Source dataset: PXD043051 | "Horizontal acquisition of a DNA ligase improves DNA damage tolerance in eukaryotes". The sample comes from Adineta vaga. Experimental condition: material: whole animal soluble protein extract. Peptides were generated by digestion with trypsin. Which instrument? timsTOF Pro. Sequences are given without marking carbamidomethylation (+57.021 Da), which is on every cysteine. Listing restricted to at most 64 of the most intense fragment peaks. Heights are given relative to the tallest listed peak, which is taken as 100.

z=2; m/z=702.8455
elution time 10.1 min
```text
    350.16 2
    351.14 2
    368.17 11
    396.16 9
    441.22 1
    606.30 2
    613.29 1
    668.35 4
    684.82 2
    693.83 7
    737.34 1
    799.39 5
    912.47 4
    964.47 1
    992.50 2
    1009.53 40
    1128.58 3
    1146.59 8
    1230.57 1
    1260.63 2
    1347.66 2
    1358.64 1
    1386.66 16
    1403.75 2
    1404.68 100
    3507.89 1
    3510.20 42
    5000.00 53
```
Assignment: GSNHPIMNIHER
Posterior probability: 65%
Runners-up: GSNHPIMNLHER (prob. 35%)
Identified fragments under the best match: 1404.68 -> p+, 1009.53 -> y(8)+, 368.17 -> a(4)+, 396.16 -> b(4)+, 1146.59 -> y(9)+, 693.83 -> p-H2O++, 799.39 -> y(6)+, 912.47 -> y(7)+, 668.35 -> y(5)+, 1128.58 -> y(9)-H2O+, 1260.63 -> y(10)+, 606.30 -> b(6)+, 1347.66 -> y(11)+, 992.50 -> y(8)-NH3+, 964.47 -> b(9)+, 1230.57 -> b(11)+, 441.22 -> y(3)+, 737.34 -> b(7)+